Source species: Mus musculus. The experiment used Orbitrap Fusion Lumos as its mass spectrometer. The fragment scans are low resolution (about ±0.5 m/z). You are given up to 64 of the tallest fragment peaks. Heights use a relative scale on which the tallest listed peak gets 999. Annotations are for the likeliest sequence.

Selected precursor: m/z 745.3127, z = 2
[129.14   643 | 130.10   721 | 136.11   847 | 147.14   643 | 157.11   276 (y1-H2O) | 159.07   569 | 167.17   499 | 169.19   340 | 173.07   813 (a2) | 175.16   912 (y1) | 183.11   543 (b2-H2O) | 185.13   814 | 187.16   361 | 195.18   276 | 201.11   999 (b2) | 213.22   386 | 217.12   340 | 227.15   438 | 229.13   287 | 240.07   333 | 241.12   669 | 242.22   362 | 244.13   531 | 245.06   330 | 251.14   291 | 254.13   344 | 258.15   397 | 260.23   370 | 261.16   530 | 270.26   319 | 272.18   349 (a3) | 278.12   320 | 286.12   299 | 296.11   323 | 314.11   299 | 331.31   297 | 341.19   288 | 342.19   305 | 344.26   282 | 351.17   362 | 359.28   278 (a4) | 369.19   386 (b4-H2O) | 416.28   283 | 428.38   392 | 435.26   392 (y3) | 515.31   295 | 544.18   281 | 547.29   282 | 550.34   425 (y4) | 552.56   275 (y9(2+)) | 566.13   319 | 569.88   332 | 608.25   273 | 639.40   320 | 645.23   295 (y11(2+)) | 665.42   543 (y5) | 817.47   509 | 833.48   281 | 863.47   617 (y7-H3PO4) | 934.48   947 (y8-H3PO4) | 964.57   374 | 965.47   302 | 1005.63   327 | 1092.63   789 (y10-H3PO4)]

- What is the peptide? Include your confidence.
  EAVSAAS(+79.97)EDDIFR, 98%

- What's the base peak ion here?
  m/z 201.11 represents b2, namely the first 2 residues (EA), charge 1+.